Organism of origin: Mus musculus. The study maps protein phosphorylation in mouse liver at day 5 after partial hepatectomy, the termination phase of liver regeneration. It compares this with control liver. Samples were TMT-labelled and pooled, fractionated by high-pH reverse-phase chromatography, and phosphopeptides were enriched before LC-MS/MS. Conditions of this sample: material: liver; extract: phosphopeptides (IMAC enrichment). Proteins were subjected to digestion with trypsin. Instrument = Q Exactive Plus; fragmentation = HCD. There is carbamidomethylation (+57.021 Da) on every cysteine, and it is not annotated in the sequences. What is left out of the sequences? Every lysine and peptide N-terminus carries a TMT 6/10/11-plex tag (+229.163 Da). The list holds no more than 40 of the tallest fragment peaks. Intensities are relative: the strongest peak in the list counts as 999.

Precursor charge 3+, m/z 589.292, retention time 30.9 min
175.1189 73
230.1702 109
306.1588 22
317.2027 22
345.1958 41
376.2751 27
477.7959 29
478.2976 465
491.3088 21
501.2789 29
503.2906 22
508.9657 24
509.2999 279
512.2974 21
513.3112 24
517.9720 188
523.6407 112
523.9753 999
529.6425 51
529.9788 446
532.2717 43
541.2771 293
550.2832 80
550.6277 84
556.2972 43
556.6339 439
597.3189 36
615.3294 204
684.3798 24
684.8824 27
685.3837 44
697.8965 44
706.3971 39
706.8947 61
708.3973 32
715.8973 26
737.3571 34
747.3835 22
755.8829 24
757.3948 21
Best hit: SQTS[Phospho]PKGSLS[Phospho]R
Probability correct: 0.40
Other contenders: SQTS[Phospho]PKGS[Phospho]LSR (prob. 0.35); SQT[Phospho]SPKGSLS[Phospho]R (prob. 0.05); SQT[Phospho]SPKGS[Phospho]LSR (prob. 0.05)
Too few site-determining ions to place the modification firmly.
Taxon: Mus musculus; Observed mass: 1764.854 Da
Labelled peaks (best match):
175.1189: y1
230.1702: cleaved tag
317.2027: b1
478.2976: y7-H3PO4 2+
501.2789: y5-H3PO4
556.6339: prec-H3PO4 3+
615.3294: b4-H3PO4
747.3835: b10-H3PO4 2+